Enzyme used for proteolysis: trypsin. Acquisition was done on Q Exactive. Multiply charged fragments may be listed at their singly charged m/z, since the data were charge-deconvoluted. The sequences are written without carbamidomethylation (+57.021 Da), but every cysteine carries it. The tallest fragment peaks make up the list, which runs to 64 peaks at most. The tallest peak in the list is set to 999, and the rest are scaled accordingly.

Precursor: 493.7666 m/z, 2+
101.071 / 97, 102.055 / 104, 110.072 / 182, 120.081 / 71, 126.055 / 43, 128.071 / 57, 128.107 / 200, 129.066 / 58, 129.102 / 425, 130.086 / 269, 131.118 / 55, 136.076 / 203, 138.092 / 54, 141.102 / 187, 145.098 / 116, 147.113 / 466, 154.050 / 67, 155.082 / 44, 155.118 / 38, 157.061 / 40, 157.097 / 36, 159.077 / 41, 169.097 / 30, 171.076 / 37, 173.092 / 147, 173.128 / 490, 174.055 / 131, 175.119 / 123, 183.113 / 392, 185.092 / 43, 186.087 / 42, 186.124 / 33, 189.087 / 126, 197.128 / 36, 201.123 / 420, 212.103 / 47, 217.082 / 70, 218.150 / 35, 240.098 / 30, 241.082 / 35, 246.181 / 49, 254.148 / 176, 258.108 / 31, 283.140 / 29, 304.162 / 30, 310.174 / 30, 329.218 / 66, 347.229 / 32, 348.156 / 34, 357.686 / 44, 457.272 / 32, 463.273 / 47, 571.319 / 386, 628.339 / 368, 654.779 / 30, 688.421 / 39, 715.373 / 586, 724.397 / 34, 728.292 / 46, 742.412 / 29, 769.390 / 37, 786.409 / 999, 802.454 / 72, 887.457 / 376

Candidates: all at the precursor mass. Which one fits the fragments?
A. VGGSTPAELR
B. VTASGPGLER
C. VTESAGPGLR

B = VTASGPGLER. The number of matched b and y ions is 3 for A, 8 for B and 4 for C.

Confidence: 0.99
Matched peaks: imm(E) 102.055, internal-TA-CO 145.098, internal-GP 155.082, internal-AS 159.077, internal-TA 173.092, a2 173.128, y1 175.119, b2-H2O 183.113, b2 201.123, internal-GPG 212.103, b3-H2O 254.148, y2 304.162, y5 571.319, y6 628.339, y7 715.373, y8-NH3 769.390, y8 786.409, y9 887.457